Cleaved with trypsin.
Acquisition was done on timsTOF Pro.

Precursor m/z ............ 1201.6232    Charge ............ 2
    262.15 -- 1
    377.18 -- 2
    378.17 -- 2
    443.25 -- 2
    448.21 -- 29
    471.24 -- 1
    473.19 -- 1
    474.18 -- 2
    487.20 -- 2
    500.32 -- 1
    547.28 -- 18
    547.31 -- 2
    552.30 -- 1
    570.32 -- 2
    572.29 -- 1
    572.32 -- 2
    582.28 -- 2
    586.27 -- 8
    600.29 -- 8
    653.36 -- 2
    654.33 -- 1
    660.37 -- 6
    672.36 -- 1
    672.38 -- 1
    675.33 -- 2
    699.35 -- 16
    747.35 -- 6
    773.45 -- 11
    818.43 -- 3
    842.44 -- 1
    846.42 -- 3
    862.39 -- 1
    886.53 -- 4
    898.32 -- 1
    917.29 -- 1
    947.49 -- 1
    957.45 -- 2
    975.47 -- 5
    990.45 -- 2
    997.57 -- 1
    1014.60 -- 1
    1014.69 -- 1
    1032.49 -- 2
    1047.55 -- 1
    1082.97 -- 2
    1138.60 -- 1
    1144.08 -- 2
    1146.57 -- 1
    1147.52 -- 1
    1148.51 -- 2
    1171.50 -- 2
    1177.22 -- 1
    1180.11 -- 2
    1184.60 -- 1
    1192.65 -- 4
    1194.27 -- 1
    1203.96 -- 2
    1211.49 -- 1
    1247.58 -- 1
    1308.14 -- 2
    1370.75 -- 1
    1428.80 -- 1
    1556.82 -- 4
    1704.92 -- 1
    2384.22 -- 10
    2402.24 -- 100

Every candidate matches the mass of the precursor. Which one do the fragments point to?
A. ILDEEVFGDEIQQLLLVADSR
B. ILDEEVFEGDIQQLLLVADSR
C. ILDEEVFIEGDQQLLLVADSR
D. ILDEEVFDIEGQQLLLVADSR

B, which is ILDEEVFEGDIQQLLLVADSR. Matched fragment ions of the b and y series: 14 for A, 17 for B, 13 for C and 13 for D.

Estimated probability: 0.99
Fragment annotation:
* 262.15 = y2
* 377.18 = y3
* 448.21 = y4
* 547.28 = y5
* 660.37 = y6
* 773.45 = y7
* 886.53 = y8
* 1014.60 = y9
* 1370.75 = y12
* 1556.82 = y14
* 471.24 = b4
* 600.29 = b5
* 699.35 = b6
* 846.42 = b7
* 975.47 = b8
* 1032.49 = b9
* 1147.52 = b10
* 997.57 = y9-NH3
* 582.28 = b5-H2O
* 957.45 = b8-H2O
* 443.25 = a4
* 818.43 = a7
* 2402.24 = p
* 1148.51 = b10 isotope